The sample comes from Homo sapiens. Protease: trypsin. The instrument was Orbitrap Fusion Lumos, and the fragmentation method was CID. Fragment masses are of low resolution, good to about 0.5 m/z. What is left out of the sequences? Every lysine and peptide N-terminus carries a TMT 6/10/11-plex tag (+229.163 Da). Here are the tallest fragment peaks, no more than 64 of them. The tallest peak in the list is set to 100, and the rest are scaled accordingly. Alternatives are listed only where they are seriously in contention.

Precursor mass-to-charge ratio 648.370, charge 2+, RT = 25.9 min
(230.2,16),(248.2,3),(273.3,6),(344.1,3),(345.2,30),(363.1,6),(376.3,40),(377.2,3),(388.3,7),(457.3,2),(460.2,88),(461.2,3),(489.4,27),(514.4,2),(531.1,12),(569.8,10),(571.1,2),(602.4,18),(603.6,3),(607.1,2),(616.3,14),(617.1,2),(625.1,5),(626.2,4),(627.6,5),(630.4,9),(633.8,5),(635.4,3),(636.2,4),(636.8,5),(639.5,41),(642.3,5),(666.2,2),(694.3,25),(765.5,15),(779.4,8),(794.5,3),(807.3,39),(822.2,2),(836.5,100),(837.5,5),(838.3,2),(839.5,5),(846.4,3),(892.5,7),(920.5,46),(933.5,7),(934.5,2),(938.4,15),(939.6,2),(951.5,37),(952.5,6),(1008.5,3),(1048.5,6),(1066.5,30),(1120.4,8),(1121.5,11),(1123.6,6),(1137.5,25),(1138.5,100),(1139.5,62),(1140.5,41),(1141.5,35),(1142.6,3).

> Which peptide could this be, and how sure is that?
{"DDAM[Dioxidation]LLK": 0.90}

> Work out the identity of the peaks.
345.2 b1; 376.3 y1; 377.2 y1 iso1; 460.2 b2; 461.2 b2 iso1; 489.4 y2; 531.1 b3; 602.4 y3; 603.6 y3 iso1; 639.5 prec-H2O 2+; 694.3 b4; 765.5 y4; 779.4 a5; 807.3 b5; 836.5 y5; 837.5 y5 iso1; 892.5 a6; 920.5 b6; 933.5 y6-H2O; 951.5 y6; 952.5 y6 iso1

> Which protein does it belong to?
60 kDa heat shock protein, mitochondrial (HSPD1, P10809), residues 353 to 359.